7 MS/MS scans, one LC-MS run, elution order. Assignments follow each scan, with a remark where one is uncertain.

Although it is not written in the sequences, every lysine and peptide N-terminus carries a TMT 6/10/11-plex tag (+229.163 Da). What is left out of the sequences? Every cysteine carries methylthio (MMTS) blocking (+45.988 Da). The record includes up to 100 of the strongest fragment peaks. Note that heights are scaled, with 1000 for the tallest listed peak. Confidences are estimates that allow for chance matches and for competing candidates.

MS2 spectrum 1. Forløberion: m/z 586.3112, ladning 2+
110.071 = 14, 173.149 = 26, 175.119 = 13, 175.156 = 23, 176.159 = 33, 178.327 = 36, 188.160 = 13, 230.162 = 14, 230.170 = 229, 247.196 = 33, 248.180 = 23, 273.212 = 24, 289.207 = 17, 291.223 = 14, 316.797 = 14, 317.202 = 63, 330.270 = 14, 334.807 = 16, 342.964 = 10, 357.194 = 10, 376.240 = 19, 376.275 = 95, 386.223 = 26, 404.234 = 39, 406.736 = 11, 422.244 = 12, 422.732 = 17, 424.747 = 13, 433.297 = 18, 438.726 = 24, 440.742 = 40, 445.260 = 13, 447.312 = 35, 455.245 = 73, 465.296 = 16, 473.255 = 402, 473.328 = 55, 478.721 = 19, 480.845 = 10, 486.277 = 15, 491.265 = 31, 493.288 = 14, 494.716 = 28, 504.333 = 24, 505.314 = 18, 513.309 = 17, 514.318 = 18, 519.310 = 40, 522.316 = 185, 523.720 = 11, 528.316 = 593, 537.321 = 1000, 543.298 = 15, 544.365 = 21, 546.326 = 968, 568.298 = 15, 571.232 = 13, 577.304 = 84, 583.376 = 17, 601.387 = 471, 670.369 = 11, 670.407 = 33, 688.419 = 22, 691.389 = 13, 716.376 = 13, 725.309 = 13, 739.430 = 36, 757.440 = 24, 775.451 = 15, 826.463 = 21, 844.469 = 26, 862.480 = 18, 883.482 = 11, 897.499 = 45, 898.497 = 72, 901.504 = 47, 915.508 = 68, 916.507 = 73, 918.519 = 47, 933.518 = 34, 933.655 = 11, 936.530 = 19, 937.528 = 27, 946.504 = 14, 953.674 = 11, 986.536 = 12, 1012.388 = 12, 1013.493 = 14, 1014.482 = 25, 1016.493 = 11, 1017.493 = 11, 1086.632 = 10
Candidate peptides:
* SSS(+79.97)PGAK [90%]
* SS(+79.97)SPGAK [10%]
These differ only in where the modification sits.
Formula: C41[13C]8H85N10[15N]2O18P | Backbone bonds with an ion: 6 of 6 | Taxon: Mus musculus
Peak identities for the leading candidate:
537.321 → precursor-H3PO4++
601.387 → y(4)
473.255 → b(3)-H3PO4
230.170 → whole tag
376.275 → y(1)
577.304 → precursor-H2O++
317.202 → b(1)
404.234 → b(2)
447.312 → y(2)
670.407 → y(5)-H3PO4
386.223 → b(2)-H2O
504.333 → y(3)
757.440 → y(6)-H3PO4
376.240 → a(2)
583.376 → y(4)-H2O
289.207 → a(1)
725.309 → b(5)
571.232 → b(3)

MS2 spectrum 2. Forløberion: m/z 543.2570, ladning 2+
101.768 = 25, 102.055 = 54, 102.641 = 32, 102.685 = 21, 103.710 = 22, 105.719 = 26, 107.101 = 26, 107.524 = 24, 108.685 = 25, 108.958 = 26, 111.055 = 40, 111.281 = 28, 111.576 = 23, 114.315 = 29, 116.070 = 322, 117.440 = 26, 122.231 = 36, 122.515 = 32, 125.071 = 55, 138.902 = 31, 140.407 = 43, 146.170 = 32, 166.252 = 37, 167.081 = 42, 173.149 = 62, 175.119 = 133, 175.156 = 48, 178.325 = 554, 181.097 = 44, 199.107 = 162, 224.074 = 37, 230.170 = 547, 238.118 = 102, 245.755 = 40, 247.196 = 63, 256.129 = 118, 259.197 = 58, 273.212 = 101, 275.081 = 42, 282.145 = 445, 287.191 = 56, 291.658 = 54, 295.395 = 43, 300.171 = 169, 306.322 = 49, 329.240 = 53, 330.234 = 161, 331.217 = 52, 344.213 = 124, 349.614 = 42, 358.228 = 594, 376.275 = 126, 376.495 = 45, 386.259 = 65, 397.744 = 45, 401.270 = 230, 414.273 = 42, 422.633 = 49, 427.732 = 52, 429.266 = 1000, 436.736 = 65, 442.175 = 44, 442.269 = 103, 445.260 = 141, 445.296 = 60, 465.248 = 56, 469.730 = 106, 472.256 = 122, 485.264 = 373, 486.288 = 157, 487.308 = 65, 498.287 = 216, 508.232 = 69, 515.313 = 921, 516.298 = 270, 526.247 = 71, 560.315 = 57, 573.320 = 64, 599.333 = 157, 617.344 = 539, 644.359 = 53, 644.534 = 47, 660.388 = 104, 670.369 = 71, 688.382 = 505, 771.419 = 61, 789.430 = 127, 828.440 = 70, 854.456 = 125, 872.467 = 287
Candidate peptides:
* TNATATT(+79.97)P [99%]
Formula: C39[13C]4H74N10[15N]O19P | Backbone bonds with an ion: 7 of 7 | Taxon: Mus musculus
Peak identities:
230.170 → whole tag
617.344 → b(4)
688.382 → b(5)
116.070 → y(1)
872.467 → b(7)-H3PO4
516.298 → b(3)
498.287 → b(3)-H2O
199.107 → y(2)-H3PO4
599.333 → b(4)-H2O
445.260 → b(2)
789.430 → b(6)
660.388 → a(5)
670.369 → b(5)-H2O
771.419 → b(6)-H2O
331.217 → b(1)

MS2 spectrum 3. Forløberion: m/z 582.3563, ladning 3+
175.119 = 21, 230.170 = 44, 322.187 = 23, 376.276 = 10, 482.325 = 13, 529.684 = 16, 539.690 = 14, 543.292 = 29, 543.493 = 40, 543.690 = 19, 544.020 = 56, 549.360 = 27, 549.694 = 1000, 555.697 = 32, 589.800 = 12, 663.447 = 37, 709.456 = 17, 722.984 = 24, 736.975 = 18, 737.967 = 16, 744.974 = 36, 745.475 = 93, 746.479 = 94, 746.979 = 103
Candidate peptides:
* KKAGLAS(+79.97)FR [90%]
Formula: C68[13C]12H137N17[15N]3O20P | Backbone bonds with an ion: 2 of 8 | Taxon: Mus musculus
Peak identities:
549.694 → precursor-H3PO4+++
230.170 → whole tag
663.447 → b(7)-H3PO4++
322.187 → y(2)
175.119 → y(1)
736.975 → b(8)-H3PO4++

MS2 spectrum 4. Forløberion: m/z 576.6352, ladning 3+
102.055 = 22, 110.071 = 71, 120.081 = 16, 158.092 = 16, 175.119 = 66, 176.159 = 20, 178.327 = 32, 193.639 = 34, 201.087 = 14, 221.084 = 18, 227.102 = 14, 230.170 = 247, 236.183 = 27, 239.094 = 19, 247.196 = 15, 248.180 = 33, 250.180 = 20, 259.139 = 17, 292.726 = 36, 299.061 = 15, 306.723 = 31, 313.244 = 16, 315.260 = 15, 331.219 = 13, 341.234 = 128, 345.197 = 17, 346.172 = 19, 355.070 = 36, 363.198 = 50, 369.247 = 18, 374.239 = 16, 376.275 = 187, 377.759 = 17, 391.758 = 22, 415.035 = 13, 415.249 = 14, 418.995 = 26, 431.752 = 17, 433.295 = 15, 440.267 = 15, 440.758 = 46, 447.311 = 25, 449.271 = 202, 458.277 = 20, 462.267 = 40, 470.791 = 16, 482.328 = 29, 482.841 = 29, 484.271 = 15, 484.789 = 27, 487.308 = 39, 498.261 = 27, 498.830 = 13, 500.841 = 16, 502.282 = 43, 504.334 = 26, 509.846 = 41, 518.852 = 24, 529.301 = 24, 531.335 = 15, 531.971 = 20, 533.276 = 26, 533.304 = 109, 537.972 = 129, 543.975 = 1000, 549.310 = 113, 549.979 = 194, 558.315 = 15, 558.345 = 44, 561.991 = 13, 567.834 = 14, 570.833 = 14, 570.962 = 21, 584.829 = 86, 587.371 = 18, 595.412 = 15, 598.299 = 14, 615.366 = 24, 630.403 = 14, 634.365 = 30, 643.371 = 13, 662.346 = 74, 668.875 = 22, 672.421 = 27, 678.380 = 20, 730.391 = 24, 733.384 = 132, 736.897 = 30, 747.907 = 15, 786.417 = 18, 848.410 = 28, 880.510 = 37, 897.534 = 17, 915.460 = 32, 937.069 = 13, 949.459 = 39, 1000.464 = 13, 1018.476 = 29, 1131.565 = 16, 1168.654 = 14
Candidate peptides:
* RLLS(+79.97)TDAEAVSTR [99%]
Formula: C66[13C]4H124N20[15N]O27P | Backbone bonds with an ion: 11 of 12 | Taxon: Mus musculus
Peak identities:
543.975 → precursor-H3PO4+++
230.170 → whole tag
449.271 → b(6)-H3PO4++
733.384 → y(7)
341.234 → b(4)-H3PO4++
549.310 → b(8)-H3PO4++
533.304 → y(5)
584.829 → b(9)-H3PO4++
662.346 → y(6)
175.119 → y(1)
363.198 → y(3)
462.267 → y(4)
949.459 → y(9)
193.639 → b(1)++
306.723 → b(3)++
634.365 → b(10)-H3PO4++
1018.476 → y(10)-H3PO4
482.328 → b(2)-NH3
848.410 → y(8)
498.261 → b(6)++
484.789 → b(7)-H3PO4++
391.758 → b(5)-H3PO4++
102.055 → imm. E
570.962 → precursor-NH3+++
250.180 → b(2)++
346.172 → y(3)-NH3
259.139 → y(2)-NH3
897.534 → b(6)-H3PO4
1131.565 → y(11)-H3PO4
158.092 → y(1)-NH3
595.412 → b(3)-NH3
598.299 → b(8)++
201.087 → internal AE
1168.654 → b(9)-H3PO4

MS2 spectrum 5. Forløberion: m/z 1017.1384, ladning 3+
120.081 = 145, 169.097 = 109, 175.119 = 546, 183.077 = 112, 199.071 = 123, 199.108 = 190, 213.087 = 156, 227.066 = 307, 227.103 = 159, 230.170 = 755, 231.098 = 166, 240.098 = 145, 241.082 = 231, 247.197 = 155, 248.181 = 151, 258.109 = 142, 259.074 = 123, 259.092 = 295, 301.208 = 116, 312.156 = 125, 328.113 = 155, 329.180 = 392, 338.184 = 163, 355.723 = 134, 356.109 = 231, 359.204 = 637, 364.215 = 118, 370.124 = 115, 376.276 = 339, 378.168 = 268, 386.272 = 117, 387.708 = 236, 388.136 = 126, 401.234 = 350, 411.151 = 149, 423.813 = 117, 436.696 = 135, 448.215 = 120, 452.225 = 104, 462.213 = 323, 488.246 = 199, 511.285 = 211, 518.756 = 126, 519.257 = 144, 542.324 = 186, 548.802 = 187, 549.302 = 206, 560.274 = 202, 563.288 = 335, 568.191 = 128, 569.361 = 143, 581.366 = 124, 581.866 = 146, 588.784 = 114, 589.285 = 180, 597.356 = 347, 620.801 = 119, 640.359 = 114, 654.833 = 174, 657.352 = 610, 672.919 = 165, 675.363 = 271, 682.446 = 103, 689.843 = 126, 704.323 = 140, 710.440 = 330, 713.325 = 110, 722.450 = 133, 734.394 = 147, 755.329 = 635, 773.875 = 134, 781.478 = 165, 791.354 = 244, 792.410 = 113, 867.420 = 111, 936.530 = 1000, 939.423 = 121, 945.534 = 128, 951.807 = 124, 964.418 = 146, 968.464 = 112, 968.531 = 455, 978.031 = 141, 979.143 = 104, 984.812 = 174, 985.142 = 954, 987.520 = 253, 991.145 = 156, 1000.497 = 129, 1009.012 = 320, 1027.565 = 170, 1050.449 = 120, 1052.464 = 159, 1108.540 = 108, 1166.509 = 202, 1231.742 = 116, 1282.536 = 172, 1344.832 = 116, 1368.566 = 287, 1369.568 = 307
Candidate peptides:
* RS(+79.97)SDPALTGLSTSVSDNNFSSEEPSR [50%]
* RSS(+79.97)DPALTGLSTSVSDNNFSSEEPSR [50%]
These differ only in where the modification sits.
Taxon: Mus musculus
Peak identities for the leading candidate:
230.170 → whole tag
359.204 → y(3)
755.329 → b(4)
657.352 → b(4)-H3PO4
175.119 → y(1)
329.180 → b(4)-H3PO4++
462.213 → b(6)++
1369.568 → y(12) isotope
1368.566 → y(12)
378.168 → b(4)++
791.354 → y(7)
549.302 → b(9)-H3PO4++ isotope
1166.509 → y(10)
560.274 → b(8)-H2O++
488.246 → y(4)
548.802 → b(9)-H3PO4++
542.324 → b(3)-H3PO4
1052.464 → y(9)
120.081 → imm. F
519.257 → b(7)++ isotope
704.323 → y(6)
518.756 → b(7)++
386.272 → b(1)
588.784 → b(9)-H2O++

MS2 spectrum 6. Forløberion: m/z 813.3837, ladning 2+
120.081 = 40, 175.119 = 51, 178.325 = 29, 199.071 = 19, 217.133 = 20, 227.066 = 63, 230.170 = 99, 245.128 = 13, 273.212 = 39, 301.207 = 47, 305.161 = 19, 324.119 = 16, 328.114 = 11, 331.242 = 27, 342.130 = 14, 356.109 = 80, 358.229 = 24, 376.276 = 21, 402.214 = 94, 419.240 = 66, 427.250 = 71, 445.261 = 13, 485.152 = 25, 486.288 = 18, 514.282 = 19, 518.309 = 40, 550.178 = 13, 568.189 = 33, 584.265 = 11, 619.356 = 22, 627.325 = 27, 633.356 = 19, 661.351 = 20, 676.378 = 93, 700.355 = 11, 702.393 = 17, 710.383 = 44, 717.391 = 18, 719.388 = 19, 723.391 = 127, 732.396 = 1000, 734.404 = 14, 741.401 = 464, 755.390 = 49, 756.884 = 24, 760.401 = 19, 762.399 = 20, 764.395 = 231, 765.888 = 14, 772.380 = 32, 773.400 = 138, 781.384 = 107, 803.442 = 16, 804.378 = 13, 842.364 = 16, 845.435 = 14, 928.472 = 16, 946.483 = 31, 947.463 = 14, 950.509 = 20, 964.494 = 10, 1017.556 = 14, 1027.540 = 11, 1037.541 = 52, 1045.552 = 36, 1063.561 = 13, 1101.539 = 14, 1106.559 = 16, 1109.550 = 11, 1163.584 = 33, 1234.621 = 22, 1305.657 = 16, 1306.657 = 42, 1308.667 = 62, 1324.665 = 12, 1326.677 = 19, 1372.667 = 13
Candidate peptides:
* AGS(+79.97)SFTM(+15.99)TVPFR [80%]
* AGSS(+79.97)FTM(+15.99)TVPFR [15%]
These differ only in where the modification sits.
Taxon: Mus musculus
Peak identities for the leading candidate:
764.395 → precursor-H3PO4++
781.384 → precursor-CH4SO++
230.170 → whole tag
402.214 → y(3)-NH3
427.250 → b(3)-H3PO4
419.240 → y(3)
1037.541 → y(9)-CH4SO
175.119 → y(1)
301.207 → b(1)
120.081 → imm. F
518.309 → y(4)
273.212 → a(1)
358.229 → b(2)
619.356 → y(5)
762.399 → b(6)-H3PO4
661.351 → b(5)-H3PO4
950.509 → y(8)-CH4SO
305.161 → y(2)-NH3
514.282 → b(4)-H3PO4
702.393 → y(6)-CH4SO
803.442 → y(7)-CH4SO
842.364 → b(6)-H2O
1101.539 → y(9)
804.378 → precursor-H2O++
1109.550 → b(9)-H3PO4

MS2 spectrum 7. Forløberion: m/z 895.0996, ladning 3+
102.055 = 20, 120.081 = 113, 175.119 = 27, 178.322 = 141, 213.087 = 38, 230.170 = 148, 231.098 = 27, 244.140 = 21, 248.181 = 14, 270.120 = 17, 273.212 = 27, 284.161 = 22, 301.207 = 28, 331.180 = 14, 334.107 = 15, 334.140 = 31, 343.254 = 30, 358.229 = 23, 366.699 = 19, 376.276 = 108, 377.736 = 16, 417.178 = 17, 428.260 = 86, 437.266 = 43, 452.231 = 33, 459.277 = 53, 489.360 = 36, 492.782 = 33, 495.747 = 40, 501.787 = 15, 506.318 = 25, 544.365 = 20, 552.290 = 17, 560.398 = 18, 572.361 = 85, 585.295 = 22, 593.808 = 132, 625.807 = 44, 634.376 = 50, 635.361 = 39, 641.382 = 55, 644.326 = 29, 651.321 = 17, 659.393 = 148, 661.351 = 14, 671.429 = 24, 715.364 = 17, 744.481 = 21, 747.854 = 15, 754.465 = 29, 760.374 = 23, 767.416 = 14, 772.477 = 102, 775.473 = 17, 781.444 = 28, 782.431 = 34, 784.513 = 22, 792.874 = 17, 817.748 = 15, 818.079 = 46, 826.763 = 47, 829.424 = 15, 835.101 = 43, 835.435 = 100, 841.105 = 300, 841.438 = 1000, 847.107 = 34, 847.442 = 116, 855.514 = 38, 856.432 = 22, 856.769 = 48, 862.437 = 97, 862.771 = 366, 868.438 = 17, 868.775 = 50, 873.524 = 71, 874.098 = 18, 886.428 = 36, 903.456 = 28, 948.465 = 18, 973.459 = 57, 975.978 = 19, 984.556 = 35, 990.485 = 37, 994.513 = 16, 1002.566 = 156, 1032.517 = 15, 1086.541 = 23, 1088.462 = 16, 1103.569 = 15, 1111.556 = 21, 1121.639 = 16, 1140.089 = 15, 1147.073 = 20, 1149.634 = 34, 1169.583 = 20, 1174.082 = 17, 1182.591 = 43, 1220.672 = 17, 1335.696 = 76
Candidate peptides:
* AGTLSITEFADM(+15.99)LSGNAGGFRS(+79.97)R [99%]
Formula: C108[13C]4H181N31[15N]O40PS | Backbone bonds with an ion: 13 of 22 | Taxon: Mus musculus
Peak identities:
1002.566 → b(8)
230.170 → whole tag
659.393 → b(5)
120.081 → imm. F
772.477 → b(6)
862.437 → precursor-H3PO4+++
572.361 → b(4)
1335.696 → b(11)
873.524 → b(7)
641.382 → b(5)-H2O
459.277 → b(3)
625.807 → y(12)-H3PO4++
495.747 → y(10)-H3PO4++
855.514 → b(7)-H2O
990.485 → y(10)-H3PO4
984.556 → b(8)-H2O
1149.634 → b(9)
452.231 → y(9)-H3PO4++
334.140 → internal FAD
754.465 → b(6)-H2O
301.207 → b(1)
903.456 → y(9)-H3PO4
175.119 → y(1)
273.212 → a(1)
358.229 → b(2)
244.140 → y(2)-H3PO4
744.481 → a(6)
544.365 → a(4)
102.055 → imm. E
366.699 → y(7)-H3PO4++
552.290 → y(11)-H3PO4++
1220.672 → b(10)
1088.462 → y(10)
1121.639 → a(9)
1103.569 → y(11)-H3PO4
334.107 → internal ADM(+15.99)
661.351 → y(6)-H3PO4
331.180 → y(6)-H3PO4++

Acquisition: Species of origin: Mus musculus. Conditions of this sample: strain: C57BL/6J; material: quadriceps muscle; extract: TiO2 phosphopeptide enrichment (acetyl-lysine flow-through); sex: male; mixed groups: young, aged, aged + Corylin, pooled reference. The sample was digested using trypsin. Run on Orbitrap Fusion Lumos.